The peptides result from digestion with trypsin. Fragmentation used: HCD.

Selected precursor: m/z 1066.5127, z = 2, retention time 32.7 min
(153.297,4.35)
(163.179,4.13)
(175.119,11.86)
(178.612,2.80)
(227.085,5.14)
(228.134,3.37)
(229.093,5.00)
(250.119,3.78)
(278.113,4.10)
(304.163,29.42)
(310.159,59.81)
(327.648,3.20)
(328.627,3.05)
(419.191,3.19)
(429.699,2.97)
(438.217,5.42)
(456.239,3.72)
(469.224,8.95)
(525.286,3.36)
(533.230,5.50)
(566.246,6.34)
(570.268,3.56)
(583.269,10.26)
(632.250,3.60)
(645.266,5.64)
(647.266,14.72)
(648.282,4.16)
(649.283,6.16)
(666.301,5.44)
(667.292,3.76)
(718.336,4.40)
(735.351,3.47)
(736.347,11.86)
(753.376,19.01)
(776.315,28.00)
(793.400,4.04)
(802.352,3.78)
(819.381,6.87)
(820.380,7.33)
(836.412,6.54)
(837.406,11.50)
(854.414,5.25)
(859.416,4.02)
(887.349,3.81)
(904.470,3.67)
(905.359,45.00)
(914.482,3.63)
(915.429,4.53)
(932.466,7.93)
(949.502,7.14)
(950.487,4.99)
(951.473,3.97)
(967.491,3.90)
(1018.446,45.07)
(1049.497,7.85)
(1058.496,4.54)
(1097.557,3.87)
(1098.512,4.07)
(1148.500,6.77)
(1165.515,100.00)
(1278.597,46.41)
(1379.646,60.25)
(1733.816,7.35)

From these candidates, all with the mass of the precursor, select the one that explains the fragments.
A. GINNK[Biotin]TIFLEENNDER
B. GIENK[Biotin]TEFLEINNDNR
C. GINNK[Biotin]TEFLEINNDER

Candidate A.

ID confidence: highly likely
Annotation: {"1165.515": "y9", "1379.646": "y11", "1278.597": "y10", "1018.446": "y8", "905.359": "y7", "304.163": "y2", "776.315": "y6", "753.376": "b5", "647.266": "y5", "175.119": "y1", "736.347": "b5-NH3", "837.406": "b6-NH3", "583.269": "y9^2", "469.224": "int. NK[Biotin]", "1733.816": "y12", "949.502": "b7-H2O", "1148.500": "y9-NH3", "836.412": "b6-H2O", "533.230": "y4", "854.414": "b6", "229.093": "int. NN", "950.487": "b7-NH3", "915.429": "y13-H2O^2", "967.491": "b7", "1097.557": "b8-NH3", "887.349": "y7-H2O", "570.268": "int. NK[Biotin]T", "735.351": "b5-H2O", "228.134": "int. IN", "419.191": "y3"}